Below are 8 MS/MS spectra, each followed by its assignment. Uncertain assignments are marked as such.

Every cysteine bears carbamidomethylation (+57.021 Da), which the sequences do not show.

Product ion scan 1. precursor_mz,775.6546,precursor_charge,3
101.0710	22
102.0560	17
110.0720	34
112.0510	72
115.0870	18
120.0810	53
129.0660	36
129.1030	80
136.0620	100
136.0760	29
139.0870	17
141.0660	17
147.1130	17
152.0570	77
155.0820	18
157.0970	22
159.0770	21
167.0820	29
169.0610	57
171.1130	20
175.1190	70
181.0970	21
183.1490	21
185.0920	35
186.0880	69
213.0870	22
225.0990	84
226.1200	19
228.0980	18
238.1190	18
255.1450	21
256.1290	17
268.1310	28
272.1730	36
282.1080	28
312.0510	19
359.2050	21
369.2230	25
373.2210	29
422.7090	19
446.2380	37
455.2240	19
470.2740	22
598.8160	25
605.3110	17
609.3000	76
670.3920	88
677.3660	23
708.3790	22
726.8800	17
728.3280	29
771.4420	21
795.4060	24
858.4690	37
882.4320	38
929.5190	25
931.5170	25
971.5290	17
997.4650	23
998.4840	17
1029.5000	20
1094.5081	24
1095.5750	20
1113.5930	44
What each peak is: b2 (225.10), y5 (609.30), y1 (175.12), imm(F) (120.08), y8 (882.43), y4 (446.24), y2 (272.17), imm(H) (110.07), imm(Y) (136.08), y7 (795.41), y10 (1094.51), y9 (997.47), y6 (708.38), y2-NH3 (255.15), y3 (359.21)
Match: SHSNFSSNTTS[Phospho]PDSSVYSSPR selected as M+1, 30%; alternatively SHS[Phospho]NFSSNTTSPDSSVYSSPR selected as M+1, 20%; alternatively SHSNFS[Phospho]SNTTSPDSSVYSSPR selected as M+1, 20%; alternatively SHSNFSS[Phospho]NTTSPDSSVYSSPR selected as M+1, 15%; alternatively anything else, 15%
The doubt is over which residue is modified.

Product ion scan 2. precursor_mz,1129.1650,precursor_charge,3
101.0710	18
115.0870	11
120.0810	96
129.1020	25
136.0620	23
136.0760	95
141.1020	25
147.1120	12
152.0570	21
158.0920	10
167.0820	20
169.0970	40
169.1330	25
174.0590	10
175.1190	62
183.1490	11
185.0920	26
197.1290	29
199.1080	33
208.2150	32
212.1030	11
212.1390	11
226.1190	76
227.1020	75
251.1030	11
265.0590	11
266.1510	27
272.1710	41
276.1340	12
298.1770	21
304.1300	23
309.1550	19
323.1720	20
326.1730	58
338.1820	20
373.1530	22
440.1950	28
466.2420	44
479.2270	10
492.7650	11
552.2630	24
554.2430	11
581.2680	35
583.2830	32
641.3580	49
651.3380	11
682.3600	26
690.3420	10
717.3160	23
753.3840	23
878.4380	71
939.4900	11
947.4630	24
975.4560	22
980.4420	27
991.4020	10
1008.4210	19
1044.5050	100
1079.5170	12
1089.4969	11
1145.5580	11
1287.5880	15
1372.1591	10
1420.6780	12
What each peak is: imm(Y) (136.08), y1 (175.12), b3 (326.17), y5 (583.28), b2 (197.13), y6 (682.36), a2 (169.13), b5 (552.26), y7 (753.38), a3 (298.18), b6 (651.34), y9 (939.49), y1-NH3 (158.09), y4-NH3 (479.23)
Match: VPEPEVPEKS[Phospho]PLDTPDDMSDADSVAVSYTGR selected as M+2, 45%; alternatively VPEPEVPEKSPLDT[Phospho]PDDMSDADSVAVSYTGR selected as M+2, 25%; alternatively VPEPEVPEKSPLDTPDDMS[Phospho]DADSVAVSYTGR selected as M+2, 15%; alternatively anything else, 15%
The doubt is over which residue is modified.

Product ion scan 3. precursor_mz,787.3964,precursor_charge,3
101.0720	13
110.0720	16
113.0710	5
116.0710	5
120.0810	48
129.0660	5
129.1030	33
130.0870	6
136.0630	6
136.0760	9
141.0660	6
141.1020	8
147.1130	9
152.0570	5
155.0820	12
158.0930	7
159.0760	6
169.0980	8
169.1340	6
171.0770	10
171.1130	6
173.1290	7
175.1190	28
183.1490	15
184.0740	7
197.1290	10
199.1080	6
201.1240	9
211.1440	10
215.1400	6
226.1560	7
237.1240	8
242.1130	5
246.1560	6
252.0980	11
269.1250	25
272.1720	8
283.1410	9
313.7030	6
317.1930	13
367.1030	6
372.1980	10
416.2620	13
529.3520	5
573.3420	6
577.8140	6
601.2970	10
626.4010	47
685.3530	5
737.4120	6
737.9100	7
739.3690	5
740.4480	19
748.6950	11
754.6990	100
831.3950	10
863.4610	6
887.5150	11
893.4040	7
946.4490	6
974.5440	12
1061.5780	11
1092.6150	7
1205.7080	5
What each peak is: imm(F) (120.08), y6 (626.40), y1 (175.12), y7 (740.45), y3 (317.19), y4 (416.26), y9 (974.54), y8 (887.52), y10 (1061.58), b2 (226.16), y1-NH3 (158.09), y6 2+ (313.70), b5 (573.34), y2 (246.16), y5 (529.35)
Match: KPVFTPTTSTS[Phospho]ASSFNPIVAAR selected as M+1, 35%; alternatively KPVFTPTTS[Phospho]TSASSFNPIVAAR selected as M+1, 20%; alternatively KPVFTPTTST[Phospho]SASSFNPIVAAR selected as M+1, 15%; alternatively KPVFTPT[Phospho]TSTSASSFNPIVAAR selected as M+1, 15%; alternatively anything else, 15%
The doubt is over which residue is modified.

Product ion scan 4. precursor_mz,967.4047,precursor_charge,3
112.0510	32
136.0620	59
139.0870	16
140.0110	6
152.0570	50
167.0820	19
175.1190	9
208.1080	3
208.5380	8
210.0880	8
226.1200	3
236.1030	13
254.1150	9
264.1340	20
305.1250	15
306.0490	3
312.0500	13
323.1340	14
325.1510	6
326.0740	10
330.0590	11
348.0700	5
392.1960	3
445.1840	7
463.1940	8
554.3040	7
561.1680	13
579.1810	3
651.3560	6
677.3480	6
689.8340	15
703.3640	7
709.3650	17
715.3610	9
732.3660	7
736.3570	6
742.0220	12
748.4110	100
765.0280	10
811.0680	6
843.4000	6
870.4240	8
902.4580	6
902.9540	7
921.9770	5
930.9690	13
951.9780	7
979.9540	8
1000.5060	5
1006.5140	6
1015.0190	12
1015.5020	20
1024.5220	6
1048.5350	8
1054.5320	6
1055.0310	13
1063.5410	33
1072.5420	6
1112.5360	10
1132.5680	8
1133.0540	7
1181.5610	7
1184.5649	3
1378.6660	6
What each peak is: y8 (748.41), y24-H3PO4 2+ (1063.54), y21-H3PO4 2+ (930.97), y23-H3PO4 2+ (1015.02), b3 (326.07), y24 2+ (1112.54), y1 (175.12), y21 2+ (979.95), y20-H3PO4 2+ M+1 (902.95), y6 (554.30), b4-H3PO4 (325.15), y20-H3PO4 2+ (902.46), y7 (651.36), b6-H3PO4 (579.18), PAG internal (226.12)
Match: ASS[Phospho]PSS[Phospho]PPAGGSTGVSSARPSS[Phospho]PPPPGGAR, 30%; alternatively AS[Phospho]SPSS[Phospho]PPAGGSTGVSSARPSS[Phospho]PPPPGGAR, 10%; alternatively ASS[Phospho]PSS[Phospho]PPAGGSTGVSSARPS[Phospho]SPPPPGGAR, 5%; alternatively ASS[Phospho]PSS[Phospho]PPAGGS[Phospho]TGVSSARPSSPPPPGGAR, 5%; alternatively anything else, 50%
The doubt is over which residue is modified.

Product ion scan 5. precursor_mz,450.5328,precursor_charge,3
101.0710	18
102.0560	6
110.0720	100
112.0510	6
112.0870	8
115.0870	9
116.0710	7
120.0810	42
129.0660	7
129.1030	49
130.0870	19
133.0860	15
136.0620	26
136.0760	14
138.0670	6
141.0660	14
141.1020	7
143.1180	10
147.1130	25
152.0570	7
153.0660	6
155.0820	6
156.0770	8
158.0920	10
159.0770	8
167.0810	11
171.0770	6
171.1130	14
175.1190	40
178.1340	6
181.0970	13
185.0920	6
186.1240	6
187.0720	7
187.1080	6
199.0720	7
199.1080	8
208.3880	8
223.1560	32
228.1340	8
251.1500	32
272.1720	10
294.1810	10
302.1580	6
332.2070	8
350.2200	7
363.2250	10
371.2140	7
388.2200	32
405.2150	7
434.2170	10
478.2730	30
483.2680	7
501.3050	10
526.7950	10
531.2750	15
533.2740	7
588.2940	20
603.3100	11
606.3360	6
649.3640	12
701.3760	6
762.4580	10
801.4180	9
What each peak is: imm(H) (110.07), y1 (175.12), y5 (588.29), imm(Q) (101.07), y4 (531.28), y3 (434.22), y1-NH3 (158.09), imm(R-NH3) (112.09), y6 (701.38)
Match: SS[Phospho]QHQLGPMQR selected as M+1, 50%; alternatively S[Phospho]SQHQLGPMQR selected as M+1, 25%; alternatively anything else, 25%
The doubt is over which residue is modified.

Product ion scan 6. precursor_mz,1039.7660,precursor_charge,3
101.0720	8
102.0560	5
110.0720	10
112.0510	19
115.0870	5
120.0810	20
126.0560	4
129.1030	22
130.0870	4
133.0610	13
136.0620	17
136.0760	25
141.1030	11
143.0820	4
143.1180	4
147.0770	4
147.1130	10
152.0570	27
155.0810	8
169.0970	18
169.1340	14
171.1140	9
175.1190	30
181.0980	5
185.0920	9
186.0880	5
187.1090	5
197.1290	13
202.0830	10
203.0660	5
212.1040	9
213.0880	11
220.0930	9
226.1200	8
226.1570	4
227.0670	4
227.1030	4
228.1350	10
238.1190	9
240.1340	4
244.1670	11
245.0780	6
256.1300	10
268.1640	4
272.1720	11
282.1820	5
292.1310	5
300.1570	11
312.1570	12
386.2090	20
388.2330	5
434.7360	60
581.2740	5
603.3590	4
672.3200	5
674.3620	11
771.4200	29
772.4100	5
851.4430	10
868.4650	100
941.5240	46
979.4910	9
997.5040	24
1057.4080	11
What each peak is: y9 (868.47), y9 2+ (434.74), y1 (175.12), y8 (771.42), imm(Y) (136.08), y10 (997.50), y8 2+ (386.21), a2 (169.13), b2 (197.13), b3 (312.16), PD internal (213.09), y7 (674.36), b10-H3PO4 (1057.41), y9-NH3 (851.44), SN internal (202.08), PGT internal (256.13), NI internal (228.14), y10-H2O (979.49), PD-CO internal (185.09), PGT-H2O internal (238.12), imm(Q) (101.07), PG internal (155.08), DE internal (245.08), DS internal (203.07), imm(E) (102.06), AA-CO internal (115.09), y4 (388.23), YQ internal (292.13), EP internal (227.10), DE-H2O internal (227.07), AA internal (143.08)
Match: VPDVS[Phospho]DSDMEYQDEDSNIEPPGTQAAAR selected as M+1, 30%; alternatively VPDVSDS[Phospho]DMEYQDEDSNIEPPGTQAAAR selected as M+1, 30%; alternatively VPDVSDSDMEYQDEDS[Phospho]NIEPPGTQAAAR selected as M+1, 20%; alternatively VPDVSDSDMEY[Phospho]QDEDSNIEPPGTQAAAR selected as M+1, 5%
The doubt is over which residue is modified.

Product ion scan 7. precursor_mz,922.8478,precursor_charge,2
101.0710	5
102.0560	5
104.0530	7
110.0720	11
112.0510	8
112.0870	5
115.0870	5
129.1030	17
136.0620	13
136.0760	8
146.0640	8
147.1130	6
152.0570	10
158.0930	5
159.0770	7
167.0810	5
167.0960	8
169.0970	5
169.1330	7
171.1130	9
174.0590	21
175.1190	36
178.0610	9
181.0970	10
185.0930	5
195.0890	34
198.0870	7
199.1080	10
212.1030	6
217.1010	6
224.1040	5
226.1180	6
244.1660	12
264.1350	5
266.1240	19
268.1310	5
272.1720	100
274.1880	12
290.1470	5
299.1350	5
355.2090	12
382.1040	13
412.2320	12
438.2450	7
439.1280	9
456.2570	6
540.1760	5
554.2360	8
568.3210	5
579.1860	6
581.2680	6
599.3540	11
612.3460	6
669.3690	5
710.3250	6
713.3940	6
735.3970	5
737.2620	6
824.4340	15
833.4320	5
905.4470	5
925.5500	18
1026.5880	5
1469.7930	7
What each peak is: y1 (175.12), b2 (195.09), b3 (266.12), imm(H) (110.07), imm(Y) (136.08), a2 (167.10), imm(E) (102.06), y1-NH3 (158.09), y2 (290.15), imm(R-NH3) (112.09)
Match: GHAYTY[Phospho]SSDYEAEDR selected as M+1, 10%; alternatively GHAYTYSS[Phospho]DYEAEDR selected as M+1, 10%; alternatively GHAYTYS[Phospho]SDYEAEDR selected as M+1, 10%; alternatively GHAYT[Phospho]YSSDYEAEDR selected as M+1, 5%; alternatively anything else, 65%
The doubt is over which residue is modified.

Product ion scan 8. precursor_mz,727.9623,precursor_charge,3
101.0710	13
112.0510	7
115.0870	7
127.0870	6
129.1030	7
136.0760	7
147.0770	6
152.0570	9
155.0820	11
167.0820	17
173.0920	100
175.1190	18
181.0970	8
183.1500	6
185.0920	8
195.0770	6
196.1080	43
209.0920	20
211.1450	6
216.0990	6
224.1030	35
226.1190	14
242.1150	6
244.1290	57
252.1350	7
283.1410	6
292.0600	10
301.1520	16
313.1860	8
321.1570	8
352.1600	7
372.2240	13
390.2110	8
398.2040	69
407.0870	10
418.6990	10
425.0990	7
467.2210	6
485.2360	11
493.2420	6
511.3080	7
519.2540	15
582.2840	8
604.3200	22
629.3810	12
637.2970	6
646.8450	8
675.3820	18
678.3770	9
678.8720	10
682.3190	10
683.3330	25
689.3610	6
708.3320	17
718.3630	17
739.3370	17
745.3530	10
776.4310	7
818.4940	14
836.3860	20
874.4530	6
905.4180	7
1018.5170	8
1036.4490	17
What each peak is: b3-H3PO4 (224.10), y7 (836.39), y1 (175.12), y9-H3PO4 (1036.45), b9-H3PO4 (708.33), y6 (739.34), y4 (519.25), imm(Q) (101.07), PTASGA internal (485.24), y5 (682.32), y7 2+ (418.70), y3 (390.21), ALQ internal (313.19), b4-H3PO4 (321.16), imm(Y) (136.08), y8-H3PO4 (905.42), b8-H3PO4 (637.30), ASG internal (216.10), b6-H3PO4 (493.24)
Match: GS[Phospho]PPTASGALQMS[Phospho]PGYENTR selected as M+1, 70%; alternatively GSPPTAS[Phospho]GALQMS[Phospho]PGYENTR selected as M+1, 20%; alternatively GSPPT[Phospho]ASGALQMS[Phospho]PGYENTR selected as M+1, 5%
The doubt is over which residue is modified.

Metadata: Species of origin: Neurospora crassa. Enzyme: trypsin. The mass spectrometer used for acquisition was Q Exactive.